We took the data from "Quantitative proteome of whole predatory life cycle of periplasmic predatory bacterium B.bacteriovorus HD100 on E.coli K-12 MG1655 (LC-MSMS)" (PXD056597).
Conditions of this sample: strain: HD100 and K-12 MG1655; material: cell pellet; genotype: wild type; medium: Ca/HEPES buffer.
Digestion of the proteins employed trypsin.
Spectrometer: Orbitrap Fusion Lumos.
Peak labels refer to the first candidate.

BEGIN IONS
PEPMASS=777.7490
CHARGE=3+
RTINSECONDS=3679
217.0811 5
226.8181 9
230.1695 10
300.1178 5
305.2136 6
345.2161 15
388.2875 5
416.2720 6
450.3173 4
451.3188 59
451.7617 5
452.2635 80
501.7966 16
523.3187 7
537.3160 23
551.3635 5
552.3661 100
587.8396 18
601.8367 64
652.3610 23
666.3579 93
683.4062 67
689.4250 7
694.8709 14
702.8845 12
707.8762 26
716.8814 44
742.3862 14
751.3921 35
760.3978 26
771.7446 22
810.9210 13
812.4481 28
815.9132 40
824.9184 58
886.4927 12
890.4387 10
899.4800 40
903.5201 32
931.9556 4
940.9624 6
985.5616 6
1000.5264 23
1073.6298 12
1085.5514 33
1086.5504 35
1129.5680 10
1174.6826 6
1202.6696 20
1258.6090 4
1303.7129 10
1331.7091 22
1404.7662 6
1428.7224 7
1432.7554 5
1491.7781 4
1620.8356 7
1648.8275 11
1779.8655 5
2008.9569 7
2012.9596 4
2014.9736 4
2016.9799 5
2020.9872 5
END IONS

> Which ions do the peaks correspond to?
451.3188 (y1 +K(+304.21)), 552.3661 (y2 +T), 683.4062 (y3 +M), 812.4481 (y4 +E), 899.4800 (y5 +S), 1000.5264 (y6 +T), 1129.5680 (y7 +E), 1258.6090 (y8 +E), 1428.7224 (y10 +VA), 689.4250 (b3 +(+304.21)-IRD), 345.2161 (b3^2), 903.5201 (b5 +VD), 452.2635 (b5^2), 501.7966 (b6^2 +V), 1073.6298 (b7 +A), 537.3160 (b7^2), 1202.6696 (b8 +E), 601.8367 (b8^2), 1331.7091 (b9 +E), 666.3579 (b9^2), 1432.7554 (b10 +T), 716.8814 (b10^2), 760.3978 (b11^2 +S), 1648.8275 (b12 +E), 824.9184 (b12^2), 1779.8655 (b13 +M), 890.4387 (b13^2), 940.9624 (b14^2 +T), 886.4927 (b5-NH3), 985.5616 (b6-NH3), 707.8762 (b10-H2O^2), 751.3921 (b11-H2O^2), 815.9132 (b12-H2O^2), 931.9556 (b14-H2O^2), 1303.7129 (a9), 1404.7662 (a10), 1620.8356 (a12), 771.7446 (precursor-H2O^3), 217.0811 (internal SE), 305.2136 (cleaved tag)

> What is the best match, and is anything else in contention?
1. (+304.21)-IRDVDVAEETSEMTK(+304.21) | near certain, 99%

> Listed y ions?
y1, y2, y3, y4, y5, y6, y7, y8 and y10.